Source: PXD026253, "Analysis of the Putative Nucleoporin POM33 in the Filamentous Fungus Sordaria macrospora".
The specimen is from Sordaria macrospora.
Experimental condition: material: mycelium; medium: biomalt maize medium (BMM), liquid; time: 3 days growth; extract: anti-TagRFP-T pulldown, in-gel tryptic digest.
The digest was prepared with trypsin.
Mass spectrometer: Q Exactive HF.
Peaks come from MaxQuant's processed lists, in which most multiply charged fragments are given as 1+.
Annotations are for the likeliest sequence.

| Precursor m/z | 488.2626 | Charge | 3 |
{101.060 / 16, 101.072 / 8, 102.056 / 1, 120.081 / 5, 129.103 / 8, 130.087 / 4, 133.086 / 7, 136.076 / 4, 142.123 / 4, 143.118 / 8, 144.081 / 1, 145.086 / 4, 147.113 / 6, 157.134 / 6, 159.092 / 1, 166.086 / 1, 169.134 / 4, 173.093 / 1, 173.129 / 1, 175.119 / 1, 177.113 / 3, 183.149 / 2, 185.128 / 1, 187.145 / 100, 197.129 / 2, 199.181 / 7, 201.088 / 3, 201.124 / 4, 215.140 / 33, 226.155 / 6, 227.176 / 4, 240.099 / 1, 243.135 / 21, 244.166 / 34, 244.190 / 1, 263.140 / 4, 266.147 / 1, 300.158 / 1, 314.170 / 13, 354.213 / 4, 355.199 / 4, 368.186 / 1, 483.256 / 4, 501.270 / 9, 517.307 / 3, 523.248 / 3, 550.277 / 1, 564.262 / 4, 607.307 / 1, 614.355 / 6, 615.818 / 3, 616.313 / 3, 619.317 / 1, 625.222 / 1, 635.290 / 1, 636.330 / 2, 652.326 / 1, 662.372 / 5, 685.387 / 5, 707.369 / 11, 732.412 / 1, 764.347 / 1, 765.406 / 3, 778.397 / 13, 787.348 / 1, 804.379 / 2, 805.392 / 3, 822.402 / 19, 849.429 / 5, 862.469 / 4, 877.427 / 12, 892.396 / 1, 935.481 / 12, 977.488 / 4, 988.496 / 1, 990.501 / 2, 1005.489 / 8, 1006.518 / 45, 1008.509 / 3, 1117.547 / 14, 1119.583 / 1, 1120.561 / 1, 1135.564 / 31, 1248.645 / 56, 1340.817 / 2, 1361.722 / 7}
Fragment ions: 147.113 y1 +K, 244.166 y2 +P, 501.270 y4 +EQ, 614.355 y5 +I, 685.387 y6 +A, 822.402 y7 +D[+21.9819], 935.481 y8 +I, 1006.518 y9 +A, 1135.564 y10 +E, 1248.645 y11 +L, 1361.722 y12 +L, 215.140 b2 +TL, 778.397 b7, 849.429 b8 +A, 129.103 y1-H2O, 130.087 y1-NH3, 226.155 y2-H2O, 354.213 y3-H2O, 355.199 y3-NH3, 483.256 y4-H2O, 804.379 y7-H2O, 1117.547 y10-H2O, 615.818 y11-H2O++, 616.313 y11-NH3++, 197.129 b2-H2O, 187.145 a2, 157.134 int AI-CO, 173.093 int EA-CO, 185.128 int AI, 199.181 int LL-CO, 201.088 int EA, 227.176 int LL, 243.135 int LE, 314.170 int LEA, 101.072 imm. Q, 102.056 imm. E
Best hit: TLLEAIDAIEQPK + a sodium ion in place of a proton (+21.982 Da) (site open)
ID confidence: very likely, 90%
Neutral mass: 1461.766 Da